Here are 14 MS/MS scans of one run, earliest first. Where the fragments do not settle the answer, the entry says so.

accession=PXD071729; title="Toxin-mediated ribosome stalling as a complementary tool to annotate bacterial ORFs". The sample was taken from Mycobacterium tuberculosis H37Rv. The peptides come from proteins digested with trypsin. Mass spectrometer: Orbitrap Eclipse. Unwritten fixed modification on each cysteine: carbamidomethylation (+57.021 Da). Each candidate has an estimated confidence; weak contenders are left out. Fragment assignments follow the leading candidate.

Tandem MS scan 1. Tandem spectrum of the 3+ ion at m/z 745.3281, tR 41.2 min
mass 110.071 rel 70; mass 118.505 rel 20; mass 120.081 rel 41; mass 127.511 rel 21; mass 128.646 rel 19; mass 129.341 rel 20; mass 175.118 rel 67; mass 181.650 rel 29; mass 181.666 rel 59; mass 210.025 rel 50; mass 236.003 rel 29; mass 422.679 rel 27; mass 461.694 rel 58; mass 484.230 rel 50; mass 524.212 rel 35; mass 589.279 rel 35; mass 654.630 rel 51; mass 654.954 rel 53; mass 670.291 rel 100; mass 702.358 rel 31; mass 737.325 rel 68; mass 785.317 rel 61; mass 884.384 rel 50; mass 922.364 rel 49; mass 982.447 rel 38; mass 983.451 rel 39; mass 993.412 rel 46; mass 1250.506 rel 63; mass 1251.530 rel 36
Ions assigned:
y1: 175.118
y4: 484.230
y6: 670.291
y7: 785.317
y8: 922.364
y8++: 461.694
y9: 993.412
y12: 1250.506
b5: 524.212
b7: 737.325
b8: 884.384
b9: 983.451
Imm-H: 110.071
Imm-F: 120.081
Candidate: AAEHDNVFVGEAAHDGEHGDR as its M+1 isotope
Reliability: 0.99
Calculated mass: 2231.9580 Da; Intensity explained: 61%; Backbone bonds with an ion: 10 of 20; Neutral mass: 2232.962 Da (M+1 peak)

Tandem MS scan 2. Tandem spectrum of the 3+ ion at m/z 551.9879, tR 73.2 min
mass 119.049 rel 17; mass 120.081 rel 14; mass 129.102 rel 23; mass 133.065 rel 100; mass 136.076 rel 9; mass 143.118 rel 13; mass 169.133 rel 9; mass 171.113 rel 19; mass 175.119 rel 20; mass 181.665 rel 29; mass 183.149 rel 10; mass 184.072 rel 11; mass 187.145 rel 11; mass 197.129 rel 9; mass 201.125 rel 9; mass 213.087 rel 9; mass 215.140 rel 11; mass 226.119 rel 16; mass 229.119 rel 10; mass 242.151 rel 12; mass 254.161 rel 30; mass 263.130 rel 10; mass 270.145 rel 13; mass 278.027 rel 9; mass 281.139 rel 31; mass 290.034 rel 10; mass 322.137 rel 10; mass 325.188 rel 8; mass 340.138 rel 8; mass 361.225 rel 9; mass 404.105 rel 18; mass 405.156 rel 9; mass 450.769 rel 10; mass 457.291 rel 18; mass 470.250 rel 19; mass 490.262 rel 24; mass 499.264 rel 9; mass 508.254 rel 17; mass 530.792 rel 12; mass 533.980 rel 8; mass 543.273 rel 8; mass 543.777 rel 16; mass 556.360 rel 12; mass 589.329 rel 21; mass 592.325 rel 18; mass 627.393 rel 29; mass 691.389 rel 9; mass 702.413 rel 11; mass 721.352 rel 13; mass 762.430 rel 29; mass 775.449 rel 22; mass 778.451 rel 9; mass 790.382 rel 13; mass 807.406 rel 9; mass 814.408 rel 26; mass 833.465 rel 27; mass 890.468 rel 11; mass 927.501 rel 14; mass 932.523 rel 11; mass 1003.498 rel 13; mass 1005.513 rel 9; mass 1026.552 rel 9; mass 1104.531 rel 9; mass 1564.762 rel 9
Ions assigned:
y1: 175.119
y4: 457.291
y5: 556.360
y6: 627.393
b5: 499.264
b8: 814.408
b9: 927.501
b10: 1026.552
b14++: 691.389
y2-H2O: 254.161
Candidate: RGGEVISDLVAVGKPR as its M+1 isotope
Reliability: 0.90
Calculated mass: 1651.9370 Da; Intensity explained: 18%; Backbone bonds with an ion: 8 of 15; Neutral mass: 1652.942 Da (M+1 peak)

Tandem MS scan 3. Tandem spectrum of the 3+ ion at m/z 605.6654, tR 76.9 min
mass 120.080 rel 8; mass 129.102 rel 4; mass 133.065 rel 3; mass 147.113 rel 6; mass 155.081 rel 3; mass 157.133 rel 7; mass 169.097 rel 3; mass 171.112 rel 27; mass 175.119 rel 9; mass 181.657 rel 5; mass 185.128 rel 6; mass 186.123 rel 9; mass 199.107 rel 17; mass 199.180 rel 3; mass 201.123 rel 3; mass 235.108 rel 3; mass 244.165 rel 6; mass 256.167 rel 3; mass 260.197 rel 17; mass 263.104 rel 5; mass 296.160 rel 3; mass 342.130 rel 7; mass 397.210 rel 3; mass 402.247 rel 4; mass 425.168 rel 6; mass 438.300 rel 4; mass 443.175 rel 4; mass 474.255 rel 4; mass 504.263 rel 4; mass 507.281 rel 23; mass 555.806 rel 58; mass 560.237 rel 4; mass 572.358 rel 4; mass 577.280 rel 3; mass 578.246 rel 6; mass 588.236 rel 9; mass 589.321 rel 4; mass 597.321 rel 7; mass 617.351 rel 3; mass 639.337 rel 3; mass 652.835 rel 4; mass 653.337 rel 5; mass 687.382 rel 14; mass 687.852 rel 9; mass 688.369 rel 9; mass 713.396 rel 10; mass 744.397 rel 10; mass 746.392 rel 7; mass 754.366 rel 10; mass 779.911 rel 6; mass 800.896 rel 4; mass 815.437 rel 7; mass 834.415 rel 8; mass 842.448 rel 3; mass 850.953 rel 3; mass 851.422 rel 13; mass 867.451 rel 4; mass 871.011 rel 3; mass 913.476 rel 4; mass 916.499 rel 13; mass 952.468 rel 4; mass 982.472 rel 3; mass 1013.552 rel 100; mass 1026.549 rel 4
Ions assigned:
y1: 175.119
y13++: 687.852
y14++: 744.397
y15++: 779.911
y16++: 815.437
y17++: 850.953
b2: 185.128
b3: 256.167
y17-NH3++: 842.448
a2: 157.133
Candidate: LAAALATADVVAAEDTRR as its M+1 isotope
Reliability: 0.85
Calculated mass: 1812.9694 Da; Intensity explained: 11%; Backbone bonds with an ion: 6 of 17; Neutral mass: 1813.974 Da (M+1 peak)

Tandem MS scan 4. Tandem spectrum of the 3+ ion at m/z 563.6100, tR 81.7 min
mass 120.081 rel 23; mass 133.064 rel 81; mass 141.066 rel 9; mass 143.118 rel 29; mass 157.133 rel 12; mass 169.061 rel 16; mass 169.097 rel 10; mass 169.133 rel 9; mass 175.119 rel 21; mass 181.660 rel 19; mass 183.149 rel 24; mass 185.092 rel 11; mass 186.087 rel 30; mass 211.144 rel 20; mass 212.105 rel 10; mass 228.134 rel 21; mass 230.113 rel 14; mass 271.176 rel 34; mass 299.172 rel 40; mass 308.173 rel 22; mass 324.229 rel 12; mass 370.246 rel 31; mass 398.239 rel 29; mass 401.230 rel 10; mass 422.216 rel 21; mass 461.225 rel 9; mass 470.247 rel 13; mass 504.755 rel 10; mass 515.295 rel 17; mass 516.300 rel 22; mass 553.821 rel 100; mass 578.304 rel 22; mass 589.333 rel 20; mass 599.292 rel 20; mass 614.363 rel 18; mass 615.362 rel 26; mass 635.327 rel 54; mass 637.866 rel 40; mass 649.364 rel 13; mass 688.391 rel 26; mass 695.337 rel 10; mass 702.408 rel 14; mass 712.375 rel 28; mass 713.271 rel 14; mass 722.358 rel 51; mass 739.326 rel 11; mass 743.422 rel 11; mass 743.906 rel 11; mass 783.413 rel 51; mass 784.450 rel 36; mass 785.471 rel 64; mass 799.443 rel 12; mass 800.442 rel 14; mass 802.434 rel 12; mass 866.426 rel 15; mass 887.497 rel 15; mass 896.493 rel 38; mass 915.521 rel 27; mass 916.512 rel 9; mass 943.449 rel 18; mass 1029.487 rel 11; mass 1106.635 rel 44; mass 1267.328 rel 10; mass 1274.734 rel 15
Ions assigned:
y1: 175.119
y3: 422.216
y5: 578.304
y6: 635.327
y7: 722.358
y13+++: 461.225
b3: 308.173
b6: 649.364
b8: 866.426
a2: 143.118
Candidate: GIHLLDCGTSGGVW[Trp->Kynurenin]GR
Reliability: 0.85
Calculated mass: 1687.8100 Da; Intensity explained: 17%; Backbone bonds with an ion: 8 of 15; Neutral mass: 1687.808 Da

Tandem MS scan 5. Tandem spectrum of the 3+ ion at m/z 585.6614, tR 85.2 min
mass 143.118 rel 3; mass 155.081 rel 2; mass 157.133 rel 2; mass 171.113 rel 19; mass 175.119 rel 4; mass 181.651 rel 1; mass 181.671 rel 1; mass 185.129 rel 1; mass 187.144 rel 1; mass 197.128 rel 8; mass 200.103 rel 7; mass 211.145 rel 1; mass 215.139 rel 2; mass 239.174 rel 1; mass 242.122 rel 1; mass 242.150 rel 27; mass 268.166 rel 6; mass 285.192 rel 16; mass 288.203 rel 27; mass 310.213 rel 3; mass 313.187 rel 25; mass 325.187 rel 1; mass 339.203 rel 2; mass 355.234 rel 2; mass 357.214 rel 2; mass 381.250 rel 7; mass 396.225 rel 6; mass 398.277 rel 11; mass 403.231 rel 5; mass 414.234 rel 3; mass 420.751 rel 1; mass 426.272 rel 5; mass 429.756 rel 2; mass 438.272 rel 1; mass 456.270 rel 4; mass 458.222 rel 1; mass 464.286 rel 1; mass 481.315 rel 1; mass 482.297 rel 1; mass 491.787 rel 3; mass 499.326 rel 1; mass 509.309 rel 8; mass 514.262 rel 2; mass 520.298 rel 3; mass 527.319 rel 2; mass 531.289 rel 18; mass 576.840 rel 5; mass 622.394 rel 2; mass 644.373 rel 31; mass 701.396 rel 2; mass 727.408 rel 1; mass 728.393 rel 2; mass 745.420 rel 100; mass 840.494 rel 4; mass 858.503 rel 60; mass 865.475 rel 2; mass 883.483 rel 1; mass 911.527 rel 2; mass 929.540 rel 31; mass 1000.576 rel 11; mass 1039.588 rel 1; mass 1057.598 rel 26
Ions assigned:
y1: 175.119
y7: 858.503
y7++: 429.756
y8: 929.540
y9: 1057.598
b2: 171.113
y7-H2O: 840.494
y7-H2O++: 420.751
y8-H2O: 911.527
y8-H2O++: 456.270
y9-H2O: 1039.588
y9-H2O++: 520.298
a2: 143.118
Candidate: VARAGNQQAKELLAER as its M+1 isotope
Reliability: 0.55
Neutral mass: 1753.962 Da (M+1 peak)

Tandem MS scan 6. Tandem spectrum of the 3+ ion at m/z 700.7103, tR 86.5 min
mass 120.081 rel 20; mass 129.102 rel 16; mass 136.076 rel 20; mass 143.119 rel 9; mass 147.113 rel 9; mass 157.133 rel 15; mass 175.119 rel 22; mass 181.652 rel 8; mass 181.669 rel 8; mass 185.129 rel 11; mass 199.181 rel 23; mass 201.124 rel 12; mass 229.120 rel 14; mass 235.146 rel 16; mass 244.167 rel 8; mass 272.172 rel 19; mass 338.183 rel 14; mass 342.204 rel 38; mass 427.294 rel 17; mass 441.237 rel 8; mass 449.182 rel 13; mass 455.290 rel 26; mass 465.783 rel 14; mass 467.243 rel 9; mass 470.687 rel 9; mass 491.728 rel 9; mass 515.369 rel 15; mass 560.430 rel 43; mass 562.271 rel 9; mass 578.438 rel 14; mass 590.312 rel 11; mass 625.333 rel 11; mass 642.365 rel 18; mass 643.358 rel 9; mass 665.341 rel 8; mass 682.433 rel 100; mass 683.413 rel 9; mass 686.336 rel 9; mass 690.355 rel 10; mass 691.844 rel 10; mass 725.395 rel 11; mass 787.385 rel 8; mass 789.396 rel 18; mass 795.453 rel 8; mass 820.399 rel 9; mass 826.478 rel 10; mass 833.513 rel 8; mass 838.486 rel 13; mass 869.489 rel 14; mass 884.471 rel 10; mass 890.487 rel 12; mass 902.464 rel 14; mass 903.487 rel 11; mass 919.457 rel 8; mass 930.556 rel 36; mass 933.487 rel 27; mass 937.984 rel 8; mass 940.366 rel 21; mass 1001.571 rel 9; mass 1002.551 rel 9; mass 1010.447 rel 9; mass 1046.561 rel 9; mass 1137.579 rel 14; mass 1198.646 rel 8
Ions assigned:
y1: 175.119
y2: 272.172
y6: 642.365
y7: 789.396
b6: 625.333
y7-CH4SO: 725.395
y8-CH4SO: 838.486
y8-H2O: 884.471
y12-CH4SO: 1198.646
Candidate: DAKPNVVLTTSAIM[Oxidation]GDVVPR as its M+1 isotope
Reliability: 0.80
Neutral mass: 2099.109 Da (M+1 peak)

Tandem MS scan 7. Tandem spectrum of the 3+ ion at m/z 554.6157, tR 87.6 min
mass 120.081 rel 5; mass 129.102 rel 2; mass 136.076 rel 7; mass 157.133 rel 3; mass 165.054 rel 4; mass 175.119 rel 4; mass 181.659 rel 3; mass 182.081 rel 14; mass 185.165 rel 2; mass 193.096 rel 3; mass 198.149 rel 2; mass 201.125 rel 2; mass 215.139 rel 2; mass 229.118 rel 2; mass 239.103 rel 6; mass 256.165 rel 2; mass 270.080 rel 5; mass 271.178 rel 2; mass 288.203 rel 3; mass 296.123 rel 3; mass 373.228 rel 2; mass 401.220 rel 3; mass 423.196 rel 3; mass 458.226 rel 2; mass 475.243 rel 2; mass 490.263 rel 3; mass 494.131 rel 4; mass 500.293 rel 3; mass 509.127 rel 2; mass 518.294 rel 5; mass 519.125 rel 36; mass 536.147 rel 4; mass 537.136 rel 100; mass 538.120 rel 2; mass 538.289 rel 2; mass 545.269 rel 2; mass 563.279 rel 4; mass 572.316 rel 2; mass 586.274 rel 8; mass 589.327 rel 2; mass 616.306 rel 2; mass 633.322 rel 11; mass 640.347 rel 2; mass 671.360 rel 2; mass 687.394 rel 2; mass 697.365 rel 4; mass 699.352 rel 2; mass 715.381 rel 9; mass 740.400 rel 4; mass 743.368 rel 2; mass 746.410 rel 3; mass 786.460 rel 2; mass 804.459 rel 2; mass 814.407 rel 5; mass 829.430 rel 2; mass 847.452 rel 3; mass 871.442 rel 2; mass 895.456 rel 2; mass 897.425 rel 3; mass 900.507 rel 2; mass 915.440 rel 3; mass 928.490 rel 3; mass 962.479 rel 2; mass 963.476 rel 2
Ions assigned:
y1: 175.119
y2: 288.203
y4: 518.294
y5: 633.322
y6: 746.410
y7: 847.452
y8: 962.479
y9++: 538.289
b4: 586.274
b5: 699.352
b7: 915.440
b7++: 458.226
y2-NH3: 271.178
b7-H2O: 897.425
b9-H2O++: 563.279
a5: 671.360
y8 M+1: 963.476
Candidate: RDWQLDTLDTELR as its M+1 isotope
Reliability: 0.99
Calculated mass: 1659.8216 Da; Intensity explained: 18%; Backbone bonds with an ion: 8 of 12; Neutral mass: 1660.825 Da (M+1 peak)

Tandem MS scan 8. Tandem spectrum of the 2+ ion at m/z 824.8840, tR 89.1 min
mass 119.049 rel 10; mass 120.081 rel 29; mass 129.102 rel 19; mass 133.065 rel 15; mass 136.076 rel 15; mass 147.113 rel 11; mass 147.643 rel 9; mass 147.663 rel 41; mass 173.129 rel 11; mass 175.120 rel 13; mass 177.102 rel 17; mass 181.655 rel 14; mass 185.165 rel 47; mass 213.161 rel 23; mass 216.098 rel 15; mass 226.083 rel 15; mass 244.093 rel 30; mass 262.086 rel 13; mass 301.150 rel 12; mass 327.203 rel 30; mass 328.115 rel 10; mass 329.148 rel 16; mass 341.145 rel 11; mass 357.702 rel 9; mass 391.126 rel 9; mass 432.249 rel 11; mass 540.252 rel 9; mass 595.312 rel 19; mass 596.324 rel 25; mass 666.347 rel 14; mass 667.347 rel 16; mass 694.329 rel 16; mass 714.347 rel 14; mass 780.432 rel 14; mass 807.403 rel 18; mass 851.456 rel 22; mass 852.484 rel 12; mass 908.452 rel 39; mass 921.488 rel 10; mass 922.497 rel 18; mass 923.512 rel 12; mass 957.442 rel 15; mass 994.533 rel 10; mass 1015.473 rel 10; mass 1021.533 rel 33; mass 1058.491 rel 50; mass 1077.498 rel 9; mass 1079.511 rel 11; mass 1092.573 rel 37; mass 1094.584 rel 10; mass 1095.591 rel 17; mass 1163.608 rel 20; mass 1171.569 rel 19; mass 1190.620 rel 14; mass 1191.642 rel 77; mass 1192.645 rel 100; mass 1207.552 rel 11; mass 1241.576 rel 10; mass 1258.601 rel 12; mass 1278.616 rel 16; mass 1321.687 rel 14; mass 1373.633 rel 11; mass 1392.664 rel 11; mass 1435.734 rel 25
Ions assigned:
y1: 175.120
y7: 957.442
y8: 1058.491
y9: 1171.569
y10: 1258.601
y11: 1373.633
y10-NH3: 1241.576
a2: 177.102
Imm-F: 120.081
Imm-Y: 136.076
Candidate: GFADSLTW[Dioxidation]SQVYSR
Reliability: 0.35
Neutral mass: 1647.753 Da

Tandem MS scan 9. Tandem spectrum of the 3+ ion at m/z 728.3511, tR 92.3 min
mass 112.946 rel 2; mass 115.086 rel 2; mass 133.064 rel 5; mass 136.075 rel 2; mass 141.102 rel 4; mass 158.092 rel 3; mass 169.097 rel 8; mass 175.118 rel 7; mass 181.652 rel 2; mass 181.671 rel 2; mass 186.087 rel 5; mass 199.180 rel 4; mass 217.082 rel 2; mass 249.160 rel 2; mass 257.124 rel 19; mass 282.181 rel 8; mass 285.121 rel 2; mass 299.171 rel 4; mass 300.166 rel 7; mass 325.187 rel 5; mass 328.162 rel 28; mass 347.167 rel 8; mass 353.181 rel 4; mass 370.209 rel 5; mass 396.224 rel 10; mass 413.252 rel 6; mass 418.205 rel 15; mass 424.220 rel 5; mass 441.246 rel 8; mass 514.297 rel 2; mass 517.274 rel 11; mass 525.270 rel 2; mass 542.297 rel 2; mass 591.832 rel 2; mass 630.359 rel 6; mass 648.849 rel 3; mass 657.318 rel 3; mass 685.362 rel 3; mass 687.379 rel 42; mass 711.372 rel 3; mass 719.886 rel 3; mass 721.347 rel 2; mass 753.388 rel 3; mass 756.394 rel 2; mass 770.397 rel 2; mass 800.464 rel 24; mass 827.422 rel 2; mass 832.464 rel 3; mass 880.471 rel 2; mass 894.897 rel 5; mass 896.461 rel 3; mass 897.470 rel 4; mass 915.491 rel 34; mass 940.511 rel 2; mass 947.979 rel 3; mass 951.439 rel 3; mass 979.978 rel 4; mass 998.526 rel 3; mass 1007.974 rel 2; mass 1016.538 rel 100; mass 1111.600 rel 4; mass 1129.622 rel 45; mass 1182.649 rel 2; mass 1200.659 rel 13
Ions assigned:
y7: 896.461
y12++: 721.347
y15++: 894.897
y16++: 951.439
y17++: 1007.974
b2: 169.097
b3: 282.181
y7-CH4SO: 832.464
a2: 141.102
Candidate: PALLSEMTDDDVTTM[Oxidation]FRPK
Reliability: 0.25
Lower-ranked matches: PALLSEM[Oxidation]TDDDVTTMFRPK (prob. 0.15)
Too few site-determining ions to place the modification firmly.
Neutral mass: 2182.031 Da

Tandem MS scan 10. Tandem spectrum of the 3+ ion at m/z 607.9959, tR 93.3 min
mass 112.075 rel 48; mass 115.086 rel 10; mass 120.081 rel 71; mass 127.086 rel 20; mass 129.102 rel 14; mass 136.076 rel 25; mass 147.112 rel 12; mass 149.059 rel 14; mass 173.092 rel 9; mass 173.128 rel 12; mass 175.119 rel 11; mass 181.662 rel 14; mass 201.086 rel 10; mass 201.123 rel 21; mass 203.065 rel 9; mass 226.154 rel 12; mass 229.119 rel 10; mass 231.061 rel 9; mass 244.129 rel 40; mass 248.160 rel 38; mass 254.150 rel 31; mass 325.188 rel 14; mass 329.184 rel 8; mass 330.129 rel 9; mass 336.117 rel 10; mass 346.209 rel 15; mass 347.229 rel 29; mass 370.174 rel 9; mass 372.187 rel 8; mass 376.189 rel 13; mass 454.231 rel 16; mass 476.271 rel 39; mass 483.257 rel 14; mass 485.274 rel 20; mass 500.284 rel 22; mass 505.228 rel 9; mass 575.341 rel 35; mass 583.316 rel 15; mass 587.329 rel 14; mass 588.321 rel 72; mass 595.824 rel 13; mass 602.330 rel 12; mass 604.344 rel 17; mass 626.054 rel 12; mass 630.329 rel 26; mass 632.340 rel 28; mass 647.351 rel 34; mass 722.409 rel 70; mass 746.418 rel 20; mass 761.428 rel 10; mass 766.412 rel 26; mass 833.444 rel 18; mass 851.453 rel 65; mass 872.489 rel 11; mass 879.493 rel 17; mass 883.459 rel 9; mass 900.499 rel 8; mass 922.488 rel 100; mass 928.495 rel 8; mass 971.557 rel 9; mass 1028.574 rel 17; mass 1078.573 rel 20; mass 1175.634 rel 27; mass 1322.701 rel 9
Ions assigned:
y1: 175.119
y8: 872.489
y9: 971.557
y10: 1028.574
y11++: 583.316
y15++: 746.418
b2: 231.061
b3: 330.129
a2: 203.065
Candidate: DDVAAAIHGVGLDVAIER as its M+1 isotope
Reliability: 0.70
Neutral mass: 1820.966 Da (M+1 peak)

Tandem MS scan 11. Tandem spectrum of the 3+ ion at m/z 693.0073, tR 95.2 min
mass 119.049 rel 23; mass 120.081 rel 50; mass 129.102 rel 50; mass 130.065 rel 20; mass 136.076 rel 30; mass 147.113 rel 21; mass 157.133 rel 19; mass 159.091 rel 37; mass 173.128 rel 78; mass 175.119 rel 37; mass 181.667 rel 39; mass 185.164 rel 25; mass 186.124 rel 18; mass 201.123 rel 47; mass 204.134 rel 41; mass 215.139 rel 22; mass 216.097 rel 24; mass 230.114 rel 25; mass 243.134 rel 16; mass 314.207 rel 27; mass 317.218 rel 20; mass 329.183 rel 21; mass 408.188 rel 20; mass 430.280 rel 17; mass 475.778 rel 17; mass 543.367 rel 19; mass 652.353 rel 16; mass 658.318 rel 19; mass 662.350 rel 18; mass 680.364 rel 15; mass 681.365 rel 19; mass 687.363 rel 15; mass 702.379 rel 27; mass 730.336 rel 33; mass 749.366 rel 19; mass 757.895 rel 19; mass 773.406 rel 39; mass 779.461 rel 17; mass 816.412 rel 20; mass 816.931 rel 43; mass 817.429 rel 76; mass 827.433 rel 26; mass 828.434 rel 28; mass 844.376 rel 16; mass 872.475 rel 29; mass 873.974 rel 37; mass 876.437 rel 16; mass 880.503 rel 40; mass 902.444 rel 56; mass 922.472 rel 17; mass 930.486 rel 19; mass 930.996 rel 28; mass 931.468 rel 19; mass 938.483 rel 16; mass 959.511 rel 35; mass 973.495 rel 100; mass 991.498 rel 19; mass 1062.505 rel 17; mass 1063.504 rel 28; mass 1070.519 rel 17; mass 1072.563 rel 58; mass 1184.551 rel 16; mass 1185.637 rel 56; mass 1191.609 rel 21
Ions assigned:
y1: 175.119
y4: 430.280
y5: 543.367
y8: 872.475
y9: 959.511
b6: 658.318
b8: 844.376
Imm-W: 159.091
Candidate: ARDDTVADSWSDDVIAIAR as its M+1 isotope
Reliability: 0.85
Calculated mass: 2074.9920 Da; Intensity explained: 11%; Backbone bonds with an ion: 7 of 18; Neutral mass: 2076.000 Da (M+1 peak)

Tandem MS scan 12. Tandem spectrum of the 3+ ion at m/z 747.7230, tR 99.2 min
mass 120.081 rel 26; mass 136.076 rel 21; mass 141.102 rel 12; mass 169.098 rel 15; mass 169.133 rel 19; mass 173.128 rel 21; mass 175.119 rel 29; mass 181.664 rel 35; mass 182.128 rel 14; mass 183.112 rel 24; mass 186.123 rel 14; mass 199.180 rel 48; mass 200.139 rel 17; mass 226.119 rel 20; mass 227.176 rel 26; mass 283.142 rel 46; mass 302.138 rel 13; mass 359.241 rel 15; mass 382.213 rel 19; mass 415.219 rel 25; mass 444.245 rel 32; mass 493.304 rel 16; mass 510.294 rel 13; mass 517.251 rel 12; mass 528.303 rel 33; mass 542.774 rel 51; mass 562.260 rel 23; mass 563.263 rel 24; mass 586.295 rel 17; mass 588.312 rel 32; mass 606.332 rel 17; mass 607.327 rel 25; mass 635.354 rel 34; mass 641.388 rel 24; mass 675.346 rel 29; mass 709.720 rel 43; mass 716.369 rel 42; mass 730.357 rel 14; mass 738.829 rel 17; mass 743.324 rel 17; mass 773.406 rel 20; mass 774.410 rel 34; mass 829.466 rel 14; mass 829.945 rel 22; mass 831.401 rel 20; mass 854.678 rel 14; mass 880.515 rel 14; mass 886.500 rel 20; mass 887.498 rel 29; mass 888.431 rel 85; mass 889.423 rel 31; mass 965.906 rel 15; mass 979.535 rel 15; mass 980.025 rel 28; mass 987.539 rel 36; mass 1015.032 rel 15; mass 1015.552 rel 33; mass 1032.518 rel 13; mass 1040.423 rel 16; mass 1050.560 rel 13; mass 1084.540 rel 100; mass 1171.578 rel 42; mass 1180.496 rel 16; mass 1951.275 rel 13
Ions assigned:
y1: 175.119
y3: 359.241
y6: 588.312
y7: 716.369
y8: 831.401
y11: 1084.540
y11++: 542.774
y12: 1171.578
y12++: 586.295
b2: 227.176
b5: 528.303
b6: 641.388
b5-H2O: 510.294
a2: 199.180
internal SDV: 302.138
internal ISDV: 415.219
Candidate: LISDVILGCVSPVGDQGGDIAR
Reliability: 0.99
Calculated mass: 2240.1471 Da; Intensity explained: 32%; Backbone bonds with an ion: 10 of 21; Neutral mass: 2240.147 Da

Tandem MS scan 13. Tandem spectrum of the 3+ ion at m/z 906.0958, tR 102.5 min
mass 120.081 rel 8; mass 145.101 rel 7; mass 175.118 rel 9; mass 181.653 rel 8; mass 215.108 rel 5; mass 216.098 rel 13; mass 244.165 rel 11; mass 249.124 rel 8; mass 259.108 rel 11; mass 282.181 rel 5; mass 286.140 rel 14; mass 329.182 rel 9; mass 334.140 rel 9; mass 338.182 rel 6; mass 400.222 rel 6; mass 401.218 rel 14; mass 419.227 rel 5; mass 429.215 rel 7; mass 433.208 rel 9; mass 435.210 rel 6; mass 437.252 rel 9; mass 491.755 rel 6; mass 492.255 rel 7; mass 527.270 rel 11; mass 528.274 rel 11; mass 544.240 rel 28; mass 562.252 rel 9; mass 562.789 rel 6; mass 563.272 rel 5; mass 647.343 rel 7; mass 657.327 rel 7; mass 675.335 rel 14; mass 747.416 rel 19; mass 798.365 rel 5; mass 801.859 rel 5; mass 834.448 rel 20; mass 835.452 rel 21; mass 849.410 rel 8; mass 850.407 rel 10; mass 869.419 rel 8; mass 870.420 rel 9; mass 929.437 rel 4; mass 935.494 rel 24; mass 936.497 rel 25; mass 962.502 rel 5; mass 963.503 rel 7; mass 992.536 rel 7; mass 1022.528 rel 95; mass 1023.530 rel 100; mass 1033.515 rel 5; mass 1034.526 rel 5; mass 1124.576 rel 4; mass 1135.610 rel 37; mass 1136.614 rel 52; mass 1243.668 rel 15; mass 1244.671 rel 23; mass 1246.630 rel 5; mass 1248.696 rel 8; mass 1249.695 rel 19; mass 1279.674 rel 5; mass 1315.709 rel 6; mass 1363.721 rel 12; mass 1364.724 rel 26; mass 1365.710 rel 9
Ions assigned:
y1: 175.118
y15++: 801.859
b9: 929.437
Imm-F: 120.081
Candidate: M[Oxidation]AQPGDTVLLAPAGASFDQFTGYADR as its M+1 isotope
Reliability: 0.30
Neutral mass: 2715.266 Da (M+1 peak)

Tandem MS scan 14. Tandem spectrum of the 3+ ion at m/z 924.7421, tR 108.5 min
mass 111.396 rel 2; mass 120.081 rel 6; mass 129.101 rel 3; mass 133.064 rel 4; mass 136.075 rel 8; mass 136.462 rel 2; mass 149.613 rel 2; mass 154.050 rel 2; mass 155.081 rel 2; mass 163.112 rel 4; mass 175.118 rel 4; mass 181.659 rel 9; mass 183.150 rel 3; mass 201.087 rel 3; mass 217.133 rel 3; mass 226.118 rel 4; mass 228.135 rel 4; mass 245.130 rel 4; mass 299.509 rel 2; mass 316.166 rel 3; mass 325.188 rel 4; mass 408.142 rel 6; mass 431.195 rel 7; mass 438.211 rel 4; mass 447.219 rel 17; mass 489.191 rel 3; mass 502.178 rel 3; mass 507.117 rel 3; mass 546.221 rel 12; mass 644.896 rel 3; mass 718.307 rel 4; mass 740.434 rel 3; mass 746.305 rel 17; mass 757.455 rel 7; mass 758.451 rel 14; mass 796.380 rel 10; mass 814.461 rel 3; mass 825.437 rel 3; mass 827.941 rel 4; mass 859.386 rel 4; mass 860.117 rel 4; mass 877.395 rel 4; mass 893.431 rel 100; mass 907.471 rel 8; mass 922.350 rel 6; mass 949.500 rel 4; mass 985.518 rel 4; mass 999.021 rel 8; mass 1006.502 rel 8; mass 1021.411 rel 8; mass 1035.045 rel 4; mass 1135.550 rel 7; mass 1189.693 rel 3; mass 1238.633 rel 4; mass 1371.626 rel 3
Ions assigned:
y1: 175.118
y6: 796.380
y7: 893.431
y7++: 447.219
y8: 1006.502
y9: 1135.550
b8: 922.350
b9: 1021.411
y7-H2O++: 438.211
internal PG: 155.081
internal AE: 201.087
internal PF-CO: 217.133
internal PF: 245.130
internal PFA: 316.166
internal PFAD: 431.195
internal PFADD: 546.221
Imm-F: 120.081
Candidate: TDNGEEFEVPFADDAEIPGTW[Trp->Kynurenin]LCR
Reliability: 0.35
Neutral mass: 2771.204 Da